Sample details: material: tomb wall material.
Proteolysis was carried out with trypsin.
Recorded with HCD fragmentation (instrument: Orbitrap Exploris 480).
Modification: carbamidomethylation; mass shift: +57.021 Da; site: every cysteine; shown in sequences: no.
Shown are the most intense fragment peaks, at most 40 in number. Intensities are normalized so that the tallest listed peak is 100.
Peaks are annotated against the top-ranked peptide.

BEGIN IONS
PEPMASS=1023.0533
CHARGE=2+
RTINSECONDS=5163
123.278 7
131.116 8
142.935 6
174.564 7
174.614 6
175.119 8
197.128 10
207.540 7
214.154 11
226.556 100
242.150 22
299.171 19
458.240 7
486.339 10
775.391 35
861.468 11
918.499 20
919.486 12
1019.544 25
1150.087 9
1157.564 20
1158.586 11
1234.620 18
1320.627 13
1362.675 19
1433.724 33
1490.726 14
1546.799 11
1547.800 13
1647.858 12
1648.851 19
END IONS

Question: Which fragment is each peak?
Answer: 175.119 = y1, 214.154 = a2, 242.150 = b2, 299.171 = b3, 486.339 = y4, 861.468 = y7, 918.499 = y8, 1019.544 = y9, 1362.675 = y12, 1433.724 = y13, 1546.799 = y14, 1547.800 = y14 13C, 1647.858 = y15, 1648.851 = y15 13C

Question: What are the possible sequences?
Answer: IQGVTLAEDVTGPYDVIVR
Conf.: confident, 99%

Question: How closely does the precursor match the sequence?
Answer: The m/z calculates to 1023.0493, so the error is +3.9 ppm.